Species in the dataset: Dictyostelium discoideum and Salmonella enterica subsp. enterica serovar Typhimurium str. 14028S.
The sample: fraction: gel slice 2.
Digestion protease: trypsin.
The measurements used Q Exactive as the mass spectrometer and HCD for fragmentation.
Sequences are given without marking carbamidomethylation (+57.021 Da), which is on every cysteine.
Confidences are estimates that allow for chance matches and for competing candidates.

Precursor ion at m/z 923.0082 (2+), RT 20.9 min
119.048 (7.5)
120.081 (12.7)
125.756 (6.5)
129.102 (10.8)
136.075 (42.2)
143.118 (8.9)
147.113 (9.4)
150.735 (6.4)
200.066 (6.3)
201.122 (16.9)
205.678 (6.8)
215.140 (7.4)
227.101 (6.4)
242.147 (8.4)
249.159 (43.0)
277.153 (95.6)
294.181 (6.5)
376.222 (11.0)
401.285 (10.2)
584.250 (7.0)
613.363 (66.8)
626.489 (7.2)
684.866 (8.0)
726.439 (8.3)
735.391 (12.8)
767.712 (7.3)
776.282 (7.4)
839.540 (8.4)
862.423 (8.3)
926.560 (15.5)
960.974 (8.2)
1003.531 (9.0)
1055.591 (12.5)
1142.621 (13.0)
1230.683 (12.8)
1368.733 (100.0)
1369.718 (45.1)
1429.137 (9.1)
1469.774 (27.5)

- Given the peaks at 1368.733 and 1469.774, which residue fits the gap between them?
  The spacing of 101.041 matches threonine (T), whose residue mass is 101.048.

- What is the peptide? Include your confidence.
  YLVTPESESLIPDIIR
Posterior probability: 0.99

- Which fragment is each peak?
  136.075: imm Y | 201.122: internal-VT | 227.101: internal-PE | 249.159: a2+ | 277.153: b2+ | 376.222: b3+ | 401.285: y3+ | 613.363: y5+ | 684.866: y12++ | 726.439: y6+ | 735.391: y13++ | 839.540: y7+ | 926.560: y8+ | 1055.591: y9+ | 1142.621: y10+ | 1368.733: y12+ | 1469.774: y13+

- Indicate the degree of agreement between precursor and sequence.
  We calculate m/z 923.0038, so the error is +4.7 ppm.